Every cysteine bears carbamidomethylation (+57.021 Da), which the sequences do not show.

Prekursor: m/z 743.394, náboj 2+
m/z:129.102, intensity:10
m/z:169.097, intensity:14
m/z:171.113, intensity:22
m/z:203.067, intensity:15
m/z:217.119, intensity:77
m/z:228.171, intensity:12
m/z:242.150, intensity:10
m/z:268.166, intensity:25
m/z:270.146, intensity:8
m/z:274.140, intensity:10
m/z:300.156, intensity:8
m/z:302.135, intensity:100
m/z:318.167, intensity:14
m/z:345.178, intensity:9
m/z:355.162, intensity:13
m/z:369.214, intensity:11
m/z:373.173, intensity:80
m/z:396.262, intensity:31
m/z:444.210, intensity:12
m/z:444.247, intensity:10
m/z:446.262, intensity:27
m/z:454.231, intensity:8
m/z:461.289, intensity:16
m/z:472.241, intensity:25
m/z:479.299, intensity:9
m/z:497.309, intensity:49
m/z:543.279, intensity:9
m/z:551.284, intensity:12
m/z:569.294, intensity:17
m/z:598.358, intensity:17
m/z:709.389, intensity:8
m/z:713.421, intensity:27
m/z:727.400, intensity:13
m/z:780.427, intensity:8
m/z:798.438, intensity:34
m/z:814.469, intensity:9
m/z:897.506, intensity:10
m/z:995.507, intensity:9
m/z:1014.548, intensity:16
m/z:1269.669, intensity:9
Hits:
#1 SDVAVAETPAVKTPT [very high]
Share of listed intensity explained: 81% | Bonds covered: 10 of 14 | Precursor neutral mass: 1484.773 Da
Labelled peaks:
b3 302.135
b4 373.173
y2 217.119
PAVKT internal 497.309
PAVK internal 396.262
y7 713.421
y4 446.262
PAV internal 268.166
b5 472.241
VA internal 171.113
y6-H2O 598.358
y10 1014.548
b2 203.067
y3 318.167
PA internal 169.097
b4-H2O 355.162
VK internal 228.171
TPAV internal 369.214
a3 274.140
AVA internal 242.150
a5 444.247
b13 1269.669
y8 814.469
b6 543.279
a4 345.178
b5-H2O 454.231
TPA internal 270.146
y3-H2O 300.156

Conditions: organism=Caenorhabditis elegans. The peptides result from digestion with chymotrypsin.